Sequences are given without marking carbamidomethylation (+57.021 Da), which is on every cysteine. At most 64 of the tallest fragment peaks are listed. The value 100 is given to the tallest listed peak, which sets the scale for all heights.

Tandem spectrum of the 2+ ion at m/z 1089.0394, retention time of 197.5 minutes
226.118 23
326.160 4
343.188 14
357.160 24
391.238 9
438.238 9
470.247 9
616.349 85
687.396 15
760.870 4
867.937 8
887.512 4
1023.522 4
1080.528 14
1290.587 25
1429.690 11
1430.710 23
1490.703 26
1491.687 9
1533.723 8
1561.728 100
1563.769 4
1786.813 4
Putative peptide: WRPFCPSMLDTVAPQMIK - 90%
Elemental formula: C98H153N25O25S3
Theoretical neutral mass: 2176.0632 Da
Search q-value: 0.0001
Taxon: Pseudomonas putida
Residues the ladder does not order: W1-R2, P3-C5, P6-D10, T11-V12, P14-Q15, M16-K18
Explained peaks: y3 at 391.238; y5 at 616.349; y6 at 687.396; y8 at 887.512; y13 at 1430.710; b2 at 343.188; b10 at 1290.587; b12 at 1490.703; b13 at 1561.728; b15 at 1786.813; b2-NH3 at 326.160; parent-NH3^2+ at 1080.528; internal PQ at 226.118; internal PQM at 357.160; internal PQMI at 470.247

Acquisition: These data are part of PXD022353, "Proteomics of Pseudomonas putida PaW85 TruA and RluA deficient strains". This sample is of Pseudomonas putida KT2440 origin. Experimental condition: strain: PaW85 (KT2440 isogenic); material: whole cells; genotype: truA deletion; medium: M9 glucose + casamino acids; time: mid-log phase. Enzyme used for proteolysis: trypsin. What were the spectra measured on? LTQ Orbitrap XL.